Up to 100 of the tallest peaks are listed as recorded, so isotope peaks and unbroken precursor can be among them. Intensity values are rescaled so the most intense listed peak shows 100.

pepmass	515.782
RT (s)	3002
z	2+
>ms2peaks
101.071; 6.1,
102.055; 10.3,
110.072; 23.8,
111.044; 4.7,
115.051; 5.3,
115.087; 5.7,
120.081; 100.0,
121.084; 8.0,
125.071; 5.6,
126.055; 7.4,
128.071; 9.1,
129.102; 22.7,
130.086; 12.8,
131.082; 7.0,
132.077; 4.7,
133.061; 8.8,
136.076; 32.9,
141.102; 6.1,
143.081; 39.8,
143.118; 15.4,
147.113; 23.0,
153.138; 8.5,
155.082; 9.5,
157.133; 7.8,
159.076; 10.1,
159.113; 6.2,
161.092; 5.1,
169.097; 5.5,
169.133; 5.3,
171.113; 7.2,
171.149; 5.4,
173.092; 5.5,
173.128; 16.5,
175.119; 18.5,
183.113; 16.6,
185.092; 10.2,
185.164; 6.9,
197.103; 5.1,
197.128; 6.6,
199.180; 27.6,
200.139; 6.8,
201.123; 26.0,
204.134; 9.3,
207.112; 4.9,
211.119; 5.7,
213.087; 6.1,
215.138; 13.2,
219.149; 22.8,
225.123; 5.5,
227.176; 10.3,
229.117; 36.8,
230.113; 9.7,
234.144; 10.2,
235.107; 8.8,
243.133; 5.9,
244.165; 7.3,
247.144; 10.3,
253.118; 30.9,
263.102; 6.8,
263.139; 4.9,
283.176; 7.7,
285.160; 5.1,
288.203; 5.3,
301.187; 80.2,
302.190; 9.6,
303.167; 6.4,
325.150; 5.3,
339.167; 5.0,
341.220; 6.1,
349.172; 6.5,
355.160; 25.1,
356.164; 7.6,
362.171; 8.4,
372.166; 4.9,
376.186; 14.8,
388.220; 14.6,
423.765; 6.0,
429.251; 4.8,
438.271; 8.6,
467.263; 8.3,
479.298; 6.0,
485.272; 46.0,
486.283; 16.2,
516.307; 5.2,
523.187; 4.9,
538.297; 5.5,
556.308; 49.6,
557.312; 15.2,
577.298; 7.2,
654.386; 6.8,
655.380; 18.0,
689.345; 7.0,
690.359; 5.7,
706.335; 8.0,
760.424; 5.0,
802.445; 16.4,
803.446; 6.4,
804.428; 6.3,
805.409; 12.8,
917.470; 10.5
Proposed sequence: LDFVAPSPGK (0.99)
PTMs: none; Elemental formula: C48H75N11O14; Monoisotopic mass: 1029.5495 Da; Explained intensity: 43%; Bonds covered: 9 of 9; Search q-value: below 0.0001; Protein: U5 small nuclear ribonucleoprotein 200 kDa helicase (Brr2, Q9VUV9); Protein positions: 2096-2105; Residues the ladder does not order: none
Assignments:
imm(F) 120.081
imm(F) 13C 121.084
y1-H2O 129.102
y1-NH3 130.086
y1 147.113
a2 201.123
y2 204.134
b2 229.117
y3-H2O 283.176
y3 301.187
y3 13C 302.190
internal PSPG 339.167
internal DFV 362.171
b3 376.186
y4 388.220
y5-H2O 467.263
y5 485.272
y6-H2O 538.297
y6 556.308
y6 13C 557.312
y7 655.380
y8 802.445
y8 13C 803.446
y9 917.470

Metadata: The analysed material came from Drosophila melanogaster. Digestion was done with trypsin. Instrument: Q Exactive; fragmentation: HCD.